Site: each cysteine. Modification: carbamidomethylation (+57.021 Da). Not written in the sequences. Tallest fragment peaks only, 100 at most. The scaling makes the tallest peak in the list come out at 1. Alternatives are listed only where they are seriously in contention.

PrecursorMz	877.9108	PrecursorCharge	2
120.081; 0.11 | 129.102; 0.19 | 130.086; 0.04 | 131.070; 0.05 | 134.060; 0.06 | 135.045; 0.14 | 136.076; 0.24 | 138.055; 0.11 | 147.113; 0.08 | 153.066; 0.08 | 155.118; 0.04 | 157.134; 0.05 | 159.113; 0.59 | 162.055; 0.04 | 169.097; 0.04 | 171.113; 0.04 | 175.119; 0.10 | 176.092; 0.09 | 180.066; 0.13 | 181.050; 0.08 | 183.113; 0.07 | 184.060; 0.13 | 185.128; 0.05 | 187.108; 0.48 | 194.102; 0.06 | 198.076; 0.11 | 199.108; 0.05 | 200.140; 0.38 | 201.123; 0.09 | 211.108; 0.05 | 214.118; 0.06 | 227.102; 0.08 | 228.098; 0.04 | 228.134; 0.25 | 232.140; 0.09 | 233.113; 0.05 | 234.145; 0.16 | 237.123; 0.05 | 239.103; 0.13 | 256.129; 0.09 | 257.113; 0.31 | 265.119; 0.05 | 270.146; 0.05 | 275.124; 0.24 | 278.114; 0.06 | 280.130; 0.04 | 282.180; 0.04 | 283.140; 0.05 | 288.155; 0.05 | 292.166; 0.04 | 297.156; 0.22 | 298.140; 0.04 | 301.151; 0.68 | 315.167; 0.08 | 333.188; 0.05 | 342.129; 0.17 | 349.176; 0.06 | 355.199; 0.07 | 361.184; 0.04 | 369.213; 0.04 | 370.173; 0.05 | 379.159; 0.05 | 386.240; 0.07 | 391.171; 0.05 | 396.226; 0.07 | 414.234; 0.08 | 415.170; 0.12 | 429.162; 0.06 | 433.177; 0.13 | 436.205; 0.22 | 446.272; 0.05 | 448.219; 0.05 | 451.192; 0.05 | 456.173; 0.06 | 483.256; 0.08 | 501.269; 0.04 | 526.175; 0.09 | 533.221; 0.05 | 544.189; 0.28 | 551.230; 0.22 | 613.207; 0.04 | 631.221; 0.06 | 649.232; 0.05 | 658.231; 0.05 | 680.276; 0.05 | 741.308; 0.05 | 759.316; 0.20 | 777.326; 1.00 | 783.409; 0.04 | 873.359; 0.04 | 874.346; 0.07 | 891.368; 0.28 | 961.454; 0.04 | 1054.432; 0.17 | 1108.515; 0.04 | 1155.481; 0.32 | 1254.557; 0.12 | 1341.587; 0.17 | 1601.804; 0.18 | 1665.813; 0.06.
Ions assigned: [(129.102, "y1-H2O"), (130.086, "y1-NH3"), (136.076, "imm Y"), (147.113, "y1"), (159.113, "a2"), (169.097, "b2-H2O"), (183.113, "LS-H2O internal"), (187.108, "b2"), (199.108, "PE-CO internal"), (200.140, "NL-CO internal"), (201.123, "LS internal"), (214.118, "VN internal"), (227.102, "PE internal"), (228.134, "NL internal"), (234.145, "y2"), (237.123, "TY-CO internal"), (265.119, "TY internal"), (270.146, "SVT-H2O internal"), (278.114, "YN internal"), (283.140, "b3-H2O"), (288.155, "SVT internal"), (297.156, "NLS-H2O internal"), (301.151, "b3"), (315.167, "NLS internal"), (342.129, "PED internal"), (349.176, "y3"), (379.159, "TYN internal"), (386.240, "a4"), (396.226, "b4-H2O"), (414.234, "b4"), (429.162, "PEDS internal"), (436.205, "y4"), (456.173, "NPED internal"), (483.256, "b5-H2O"), (501.269, "b5"), (533.221, "y5-H2O"), (544.189, "PEDSD internal"), (551.230, "y5"), (631.221, "PEDSDS internal"), (680.276, "y6"), (759.316, "y7-H2O"), (777.326, "y7"), (873.359, "y8-H2O"), (874.346, "y8-NH3"), (891.368, "y8"), (961.454, "b9-NH3"), (1054.432, "y9"), (1155.481, "y10"), (1254.557, "y11"), (1341.587, "y12")]
Interpretation: SVNLSVTYNPEDSDSK
ID confidence: almost certain, 99%
Formula: C73H115N19O31 | Theoretical neutral mass: 1753.8006 Da | Bonds covered: 14 of 15 | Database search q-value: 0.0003 | Protein match: Lipoprotein (TDE_1463, Q73MP5) | Protein positions: 142-157 | Precursor neutral mass: 1753.807 Da | Order not shown by the fragments: S1-V2

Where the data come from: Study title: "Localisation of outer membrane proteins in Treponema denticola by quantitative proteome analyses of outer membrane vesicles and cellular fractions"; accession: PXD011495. Biological source: Treponema denticola ATCC 35405. The digest was prepared with trypsin. Instrument: Q Exactive (fragmentation by HCD).